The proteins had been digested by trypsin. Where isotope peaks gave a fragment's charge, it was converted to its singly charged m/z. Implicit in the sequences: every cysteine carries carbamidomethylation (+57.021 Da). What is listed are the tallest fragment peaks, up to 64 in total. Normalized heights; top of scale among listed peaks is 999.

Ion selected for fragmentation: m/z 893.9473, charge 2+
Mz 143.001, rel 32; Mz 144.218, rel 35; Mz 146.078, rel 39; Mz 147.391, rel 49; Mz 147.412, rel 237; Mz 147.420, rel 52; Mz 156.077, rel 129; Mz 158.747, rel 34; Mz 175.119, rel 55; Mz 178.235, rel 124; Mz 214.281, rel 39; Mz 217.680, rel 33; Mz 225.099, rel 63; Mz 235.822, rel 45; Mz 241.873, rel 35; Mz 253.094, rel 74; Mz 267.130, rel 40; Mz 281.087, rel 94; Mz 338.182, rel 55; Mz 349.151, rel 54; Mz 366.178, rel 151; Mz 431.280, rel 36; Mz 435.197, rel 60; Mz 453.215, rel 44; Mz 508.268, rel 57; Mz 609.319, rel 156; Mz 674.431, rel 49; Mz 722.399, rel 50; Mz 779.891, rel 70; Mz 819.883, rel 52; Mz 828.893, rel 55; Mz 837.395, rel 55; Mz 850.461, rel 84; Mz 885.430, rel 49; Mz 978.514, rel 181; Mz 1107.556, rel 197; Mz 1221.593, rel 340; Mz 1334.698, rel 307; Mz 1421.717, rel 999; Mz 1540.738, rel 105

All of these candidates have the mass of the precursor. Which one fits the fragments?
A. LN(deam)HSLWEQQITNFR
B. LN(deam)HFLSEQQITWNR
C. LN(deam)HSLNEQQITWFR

Answer: C (LN(deam)HSLNEQQITWFR). Matched fragment ions of the b and y series: 8 for A, 5 for B and 14 for C.

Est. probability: 98%
Annotation: 175.119 [y1] | 225.099 [int(HS)] | 253.094 [int(N(deam)H)] | 338.182 [a3] | 349.151 [b3-NH3] | 366.178 [b3] | 435.197 [b4-H2O] | 453.215 [b4] | 508.268 [y3] | 609.319 [y4] | 722.399 [y5] | 779.891 [y12²⁺] | 828.893 [y13-NH3²⁺] | 837.395 [y13²⁺] | 850.461 [y6] | 885.430 [p-NH3²⁺] | 978.514 [y7] | 1107.556 [y8] | 1221.593 [y9] | 1334.698 [y10] | 1421.717 [y11]